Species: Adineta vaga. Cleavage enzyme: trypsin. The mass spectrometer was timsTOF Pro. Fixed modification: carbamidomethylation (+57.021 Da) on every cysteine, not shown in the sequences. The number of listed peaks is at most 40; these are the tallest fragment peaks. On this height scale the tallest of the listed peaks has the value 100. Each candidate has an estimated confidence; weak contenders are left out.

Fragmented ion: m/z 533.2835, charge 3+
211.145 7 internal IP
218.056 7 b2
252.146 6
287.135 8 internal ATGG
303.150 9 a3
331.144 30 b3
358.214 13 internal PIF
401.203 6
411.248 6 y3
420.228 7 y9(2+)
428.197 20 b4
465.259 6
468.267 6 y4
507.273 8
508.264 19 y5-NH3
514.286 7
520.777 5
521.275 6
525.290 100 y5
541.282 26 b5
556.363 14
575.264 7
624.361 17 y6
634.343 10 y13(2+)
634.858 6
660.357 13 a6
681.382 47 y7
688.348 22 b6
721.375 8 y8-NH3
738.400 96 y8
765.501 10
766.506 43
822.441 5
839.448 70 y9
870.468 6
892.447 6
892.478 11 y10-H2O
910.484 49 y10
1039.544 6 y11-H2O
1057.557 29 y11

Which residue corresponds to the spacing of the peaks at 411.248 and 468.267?
The spacing of 57.019 matches glycine (G), whose residue mass is 57.021.

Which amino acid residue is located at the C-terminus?
R (arginine).

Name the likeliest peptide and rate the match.
1. CGIPIFATGGVGGVHR: high

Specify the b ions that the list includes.
b2, b3, b4, b5 and b6.

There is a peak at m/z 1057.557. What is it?
At m/z 1057.557 the ion is y11, which denotes the last 11 residues (FATGGVGGVHR), charge 1+.

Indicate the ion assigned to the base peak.
m/z 525.290, ion y5, the last 5 residues (GGVHR), charge 1+.